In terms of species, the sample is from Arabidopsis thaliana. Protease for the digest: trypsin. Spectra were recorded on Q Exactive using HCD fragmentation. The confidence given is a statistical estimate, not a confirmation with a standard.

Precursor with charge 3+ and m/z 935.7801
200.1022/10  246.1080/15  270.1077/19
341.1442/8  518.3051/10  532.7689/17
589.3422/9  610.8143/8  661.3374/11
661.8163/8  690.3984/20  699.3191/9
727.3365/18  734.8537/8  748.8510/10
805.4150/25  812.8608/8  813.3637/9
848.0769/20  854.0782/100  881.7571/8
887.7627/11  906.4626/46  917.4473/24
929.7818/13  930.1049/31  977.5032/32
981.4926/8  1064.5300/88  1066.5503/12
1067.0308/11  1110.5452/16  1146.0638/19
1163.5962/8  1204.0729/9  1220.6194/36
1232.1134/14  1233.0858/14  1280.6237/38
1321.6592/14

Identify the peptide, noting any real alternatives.
SGTPGDASGNKPQTDATGVSATDTASQKR, near certain

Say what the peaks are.
b3 = 246.1080; internal PGD = 270.1077; internal PGDA = 341.1442; y4 = 518.3051; y10 2+ = 532.7689; y5 = 589.3422; y12 2+ = 610.8143; y13 2+ = 661.3374; y7 = 805.4150; b18-H2O 2+ = 812.8608; b18-NH3 2+ = 813.3637; y26 3+ = 854.0782; y27 3+ = 887.7627; y8 = 906.4626; y18 2+ = 917.4473; parent-H2O 3+ = 929.7818; parent-NH3 3+ = 930.1049; y9 = 977.5032; y19 2+ = 981.4926; y10 = 1064.5300; y21 2+ = 1067.0308; y22 2+ = 1110.5452; y23 2+ = 1146.0638; y11 = 1163.5962; y12 = 1220.6194; y26 2+ = 1280.6237; y13 = 1321.6592